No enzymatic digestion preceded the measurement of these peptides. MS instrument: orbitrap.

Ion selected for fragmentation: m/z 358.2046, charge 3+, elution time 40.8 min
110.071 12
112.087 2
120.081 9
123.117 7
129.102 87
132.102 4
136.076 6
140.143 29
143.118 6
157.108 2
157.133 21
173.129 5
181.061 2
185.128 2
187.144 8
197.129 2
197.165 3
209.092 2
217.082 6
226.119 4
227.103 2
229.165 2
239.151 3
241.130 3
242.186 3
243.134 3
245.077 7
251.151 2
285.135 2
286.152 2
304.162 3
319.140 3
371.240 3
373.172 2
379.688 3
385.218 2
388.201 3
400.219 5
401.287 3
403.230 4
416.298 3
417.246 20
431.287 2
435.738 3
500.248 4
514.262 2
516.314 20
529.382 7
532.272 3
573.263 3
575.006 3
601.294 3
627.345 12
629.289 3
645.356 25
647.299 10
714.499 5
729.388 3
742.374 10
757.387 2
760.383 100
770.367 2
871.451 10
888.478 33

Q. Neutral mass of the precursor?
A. From (m/z − 1.00728) × 3 we get 1071.592 Da.

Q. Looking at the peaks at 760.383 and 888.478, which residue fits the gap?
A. Taking the difference yields 128.095, in agreement with lysine (K), residue mass 128.095.

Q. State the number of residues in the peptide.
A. Length: 9 residues.

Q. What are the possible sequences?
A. ALKDEVREL [0.99]

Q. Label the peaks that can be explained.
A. 112.087 is imm. R-NH3, 132.102 is y1+, 157.133 is a2+, 185.128 is b2+, 217.082 is DE-CO internal, 242.186 is LK internal, 243.134 is y2-H2O+, 245.077 is DE internal, 286.152 is RE internal, 373.172 is KDE internal, 385.218 is EVR internal, 400.219 is y3-NH3+, 417.246 is y3+, 435.738 is y7-H2O++, 500.248 is DEVR internal, 514.262 is EVRE internal, 516.314 is y4+, 627.345 is y5-H2O+, 645.356 is y5+, 742.374 is y6-H2O+, 760.383 is y6+, 871.451 is y7-NH3+, 888.478 is y7+

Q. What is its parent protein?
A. Rho guanine nucleotide exchange factor 6 (ARHGEF6, Q15052), residues 720 to 728.